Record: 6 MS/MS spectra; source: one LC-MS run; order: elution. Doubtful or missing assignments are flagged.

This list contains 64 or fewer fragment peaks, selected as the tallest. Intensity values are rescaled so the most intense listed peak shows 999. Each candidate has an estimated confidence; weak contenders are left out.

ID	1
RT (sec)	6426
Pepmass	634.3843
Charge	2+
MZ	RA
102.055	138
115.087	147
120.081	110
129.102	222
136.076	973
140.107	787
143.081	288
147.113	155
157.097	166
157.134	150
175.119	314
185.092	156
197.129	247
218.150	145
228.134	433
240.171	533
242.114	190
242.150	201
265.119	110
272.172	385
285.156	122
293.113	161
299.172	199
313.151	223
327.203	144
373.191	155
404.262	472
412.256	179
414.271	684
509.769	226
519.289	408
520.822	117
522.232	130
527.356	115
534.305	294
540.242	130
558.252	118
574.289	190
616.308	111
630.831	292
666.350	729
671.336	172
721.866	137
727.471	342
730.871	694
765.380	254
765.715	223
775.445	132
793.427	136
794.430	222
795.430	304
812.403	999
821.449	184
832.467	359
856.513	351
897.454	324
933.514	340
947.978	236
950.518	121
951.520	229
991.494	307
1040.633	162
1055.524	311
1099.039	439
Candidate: INK[+56.0262]ESLLPVAK (possible)
Fragment assignments:
- Imm-E, 102.055
- y1-H2O+, 129.102
- y1+, 147.113
- y2+, 218.150
- b2+, 228.134
- b3+, 412.256
- y4+, 414.271
- y9++, 520.822
- y5+, 527.356
- y7+, 727.471
- y8+, 856.513
- y9+, 1040.633

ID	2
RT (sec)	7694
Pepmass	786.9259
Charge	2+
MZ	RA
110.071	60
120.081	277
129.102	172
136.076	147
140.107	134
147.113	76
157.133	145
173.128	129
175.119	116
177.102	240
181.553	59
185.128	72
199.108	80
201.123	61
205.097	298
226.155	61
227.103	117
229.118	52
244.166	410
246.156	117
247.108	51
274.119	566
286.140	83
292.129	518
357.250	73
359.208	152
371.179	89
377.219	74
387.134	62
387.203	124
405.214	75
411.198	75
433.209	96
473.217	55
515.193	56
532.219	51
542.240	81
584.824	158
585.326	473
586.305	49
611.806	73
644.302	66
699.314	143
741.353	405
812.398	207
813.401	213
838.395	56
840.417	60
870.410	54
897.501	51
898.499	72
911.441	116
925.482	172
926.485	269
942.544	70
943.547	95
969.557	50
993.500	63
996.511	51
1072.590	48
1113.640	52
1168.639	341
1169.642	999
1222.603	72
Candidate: GFSIPEC[+57.0215]QK[+56.0262]LLPK (probable)
Fragment assignments:
- Imm-F, 120.081
- y1-H2O+, 129.102
- y1+, 147.113
- a2+, 177.102
- b2+, 205.097
- y2-H2O+, 226.155
- y2+, 244.166
- b3-H2O+, 274.119
- b3+, 292.129
- y3+, 357.250
- a4+, 377.219
- internal PEC[+57.0215], 387.134
- b4-H2O+, 387.203
- b4+, 405.214
- internal C[+57.0215]QK[+56.0262], 473.217
- internal PEC[+57.0215]Q, 515.193
- y9++, 584.824
- internal C[+57.0215]QK[+56.0262]L, 586.305
- internal PEC[+57.0215]QK[+56.0262], 699.314
- internal PEC[+57.0215]QK[+56.0262]L, 812.398
- internal PEC[+57.0215]QK[+56.0262]L isotope, 813.401
- y7+, 942.544
- y9+, 1168.639

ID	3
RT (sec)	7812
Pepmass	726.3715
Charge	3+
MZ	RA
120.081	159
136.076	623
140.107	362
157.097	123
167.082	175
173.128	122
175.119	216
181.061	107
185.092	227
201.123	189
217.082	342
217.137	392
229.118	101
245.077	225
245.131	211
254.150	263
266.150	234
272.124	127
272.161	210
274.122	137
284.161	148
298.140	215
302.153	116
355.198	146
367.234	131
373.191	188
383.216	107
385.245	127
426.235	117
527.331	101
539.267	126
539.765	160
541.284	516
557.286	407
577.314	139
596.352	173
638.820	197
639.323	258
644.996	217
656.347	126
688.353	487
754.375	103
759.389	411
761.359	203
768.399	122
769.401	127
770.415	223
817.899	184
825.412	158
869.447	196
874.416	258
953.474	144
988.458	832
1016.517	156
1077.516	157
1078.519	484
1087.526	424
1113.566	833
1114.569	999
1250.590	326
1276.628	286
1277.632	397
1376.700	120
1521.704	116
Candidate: ASLSK[+56.0262]LGDVYVNDAFGTAHR (probable)
Fragment assignments:
- Imm-F, 120.081
- Imm-Y, 136.076
- y1+, 175.119
- b3-H2O+, 254.150
- internal GDV, 272.124
- b3+, 272.161
- internal LSK[+56.0262]-H2O, 367.234
- y3+, 383.216
- internal LSK[+56.0262], 385.245
- y5+, 541.284
- y6+, 688.353
- y7+, 759.389
- y14++, 761.359
- y15++, 817.899
- y8+, 874.416
- y17++, 953.474
- y9+, 988.458
- y10+, 1087.526
- y11+, 1250.590
- y14+, 1521.704

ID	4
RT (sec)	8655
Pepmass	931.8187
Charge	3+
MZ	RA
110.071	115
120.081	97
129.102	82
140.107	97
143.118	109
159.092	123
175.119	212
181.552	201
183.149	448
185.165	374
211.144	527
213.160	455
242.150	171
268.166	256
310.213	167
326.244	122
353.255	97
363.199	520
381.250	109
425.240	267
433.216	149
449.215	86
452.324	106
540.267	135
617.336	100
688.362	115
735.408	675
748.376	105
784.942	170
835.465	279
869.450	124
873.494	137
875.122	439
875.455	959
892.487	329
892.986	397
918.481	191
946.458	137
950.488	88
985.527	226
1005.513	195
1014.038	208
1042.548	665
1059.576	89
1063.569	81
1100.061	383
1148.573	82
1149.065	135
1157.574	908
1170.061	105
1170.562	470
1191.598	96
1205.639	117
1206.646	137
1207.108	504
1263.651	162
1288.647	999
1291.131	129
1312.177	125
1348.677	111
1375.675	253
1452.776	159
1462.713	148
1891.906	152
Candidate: GLPLVDDGGWNTVPISK[+56.0262]GSRPIDTSR (likely)
Fragment assignments:
- a2+, 143.118
- Imm-W, 159.092
- y1+, 175.119
- internal LP-CO, 183.149
- internal LV-CO, 185.165
- internal LP, 211.144
- internal LV, 213.160
- internal K[+56.0262]G, 242.150
- b3+, 268.166
- internal PLV, 310.213
- a4+, 353.255
- y3+, 363.199
- b4+, 381.250
- internal PLVD, 425.240
- internal PLVDD, 540.267
- y6+, 688.362
- y13++, 735.408
- y14++, 784.942
- y15++, 835.465
- y24+++, 875.122
- y24+++ isotope, 875.455
- y16++, 892.487
- y16++ isotope, 892.986
- y17++, 985.527
- y18++, 1014.038
- y19++, 1042.548
- y20++, 1100.061
- y21-H2O++, 1148.573
- y21-NH3++, 1149.065
- y21++, 1157.574
- y22++, 1207.108
- y23++, 1263.651
- y24++, 1312.177
- y13-NH3+, 1452.776

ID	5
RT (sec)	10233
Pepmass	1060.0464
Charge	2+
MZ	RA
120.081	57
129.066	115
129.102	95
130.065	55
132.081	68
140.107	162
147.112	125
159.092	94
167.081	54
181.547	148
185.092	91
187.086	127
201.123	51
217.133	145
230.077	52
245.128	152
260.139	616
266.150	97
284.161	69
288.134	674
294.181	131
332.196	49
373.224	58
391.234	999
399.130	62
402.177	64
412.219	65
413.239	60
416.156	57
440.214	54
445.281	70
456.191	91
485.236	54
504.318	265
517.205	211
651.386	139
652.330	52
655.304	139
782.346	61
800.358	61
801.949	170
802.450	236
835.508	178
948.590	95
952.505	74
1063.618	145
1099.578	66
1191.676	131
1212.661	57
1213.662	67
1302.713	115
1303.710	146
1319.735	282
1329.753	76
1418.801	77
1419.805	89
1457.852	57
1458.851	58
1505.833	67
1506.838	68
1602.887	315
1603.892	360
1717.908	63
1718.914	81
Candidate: TWNDPSVQQDIK[+56.0262]FLPFK (probable)
Fragment assignments:
- Imm-F, 120.081
- y1-H2O+, 129.102
- y1+, 147.112
- Imm-W, 159.092
- internal PS-H2O, 167.081
- internal PS, 185.092
- internal PF-CO, 217.133
- internal ND, 230.077
- internal PF, 245.128
- a2+, 260.139
- internal PSV-H2O, 266.150
- internal PSV, 284.161
- b2+, 288.134
- y2+, 294.181
- internal K[+56.0262]F, 332.196
- y3-H2O+, 373.224
- y3+, 391.234
- b3+, 402.177
- internal PSVQ, 412.219
- internal DIK[+56.0262], 413.239
- internal WND, 416.156
- internal IK[+56.0262]F, 445.281
- internal QQDI, 485.236
- y4+, 504.318
- b4+, 517.205
- y5+, 651.386
- internal PSVQQD, 655.304
- b7-H2O+, 782.346
- b7+, 800.358
- y13++, 801.949
- y13++ isotope, 802.450
- y6+, 835.508
- y7+, 948.590
- y8+, 1063.618
- y9+, 1191.676
- y10-NH3+, 1302.713
- y10-NH3+ isotope, 1303.710
- y10+, 1319.735
- y11+, 1418.801
- y11+ isotope, 1419.805
- y12+, 1505.833
- y12+ isotope, 1506.838
- y13+, 1602.887
- y13+ isotope, 1603.892
- y14+, 1717.908
- y14+ isotope, 1718.914

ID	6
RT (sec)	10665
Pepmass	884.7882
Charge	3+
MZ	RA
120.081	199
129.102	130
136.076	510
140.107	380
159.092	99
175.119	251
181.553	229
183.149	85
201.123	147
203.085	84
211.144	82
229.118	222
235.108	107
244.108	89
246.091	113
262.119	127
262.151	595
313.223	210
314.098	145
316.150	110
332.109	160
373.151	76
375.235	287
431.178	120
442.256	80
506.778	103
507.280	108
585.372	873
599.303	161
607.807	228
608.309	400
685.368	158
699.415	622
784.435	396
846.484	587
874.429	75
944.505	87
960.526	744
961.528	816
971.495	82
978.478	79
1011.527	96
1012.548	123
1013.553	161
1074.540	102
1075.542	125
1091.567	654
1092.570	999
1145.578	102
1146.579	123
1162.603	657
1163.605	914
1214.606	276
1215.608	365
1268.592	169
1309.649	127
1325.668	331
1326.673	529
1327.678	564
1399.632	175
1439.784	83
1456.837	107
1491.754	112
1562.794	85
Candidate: KK[+56.0262]GWEVVESDLYAMNFNPIISR (probable); or K[+56.0262]KGWEVVESDLYAMNFNPIISR (unlikely)
The peaks do not settle the modification site.
Fragment assignments under the best match:
- Imm-F, 120.081
- Imm-Y, 136.076
- Imm-W, 159.092
- y1+, 175.119
- internal PI-CO, 183.149
- internal IS, 201.123
- internal AM, 203.085
- internal PI, 211.144
- internal EV, 229.118
- internal YA, 235.108
- internal GW, 244.108
- internal MN, 246.091
- internal NF, 262.119
- y2+, 262.151
- b2+, 313.223
- internal ESD-H2O, 314.098
- internal VES, 316.150
- internal ESD, 332.109
- internal GWE, 373.151
- y3+, 375.235
- internal VESD, 431.178
- b7++, 442.256
- b8++, 506.778
- b8++ isotope, 507.280
- y5+, 585.372
- b10++, 607.807
- b5+, 685.368
- y6+, 699.415
- b6+, 784.435
- y7+, 846.484
- y8+, 960.526
- y8+ isotope, 961.528
- b8+, 1012.548
- y9-NH3+, 1074.540
- y9-NH3+ isotope, 1075.542
- y9+, 1091.567
- y10-NH3+, 1145.578
- y10-NH3+ isotope, 1146.579
- y10+, 1162.603
- y10+ isotope, 1163.605
- b10+, 1214.606
- b10+ isotope, 1215.608
- y11+, 1325.668
- parent++, 1326.673
- b11+, 1327.678

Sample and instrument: The study covers Escherichia coli and Homo sapiens. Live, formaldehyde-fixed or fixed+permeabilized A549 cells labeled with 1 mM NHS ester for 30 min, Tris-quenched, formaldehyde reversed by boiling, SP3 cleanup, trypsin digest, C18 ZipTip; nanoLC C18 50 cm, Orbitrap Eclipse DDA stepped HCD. Recorded for this sample: strain: A549; material: cells; treatment: no fixation; dose: 1 mM labeling reagent; time: 30 min labeling; medium: Ham's F-12K with 10% FBS. The proteins underwent trypsin digestion. Instrument = Orbitrap Eclipse; fragmentation = HCD.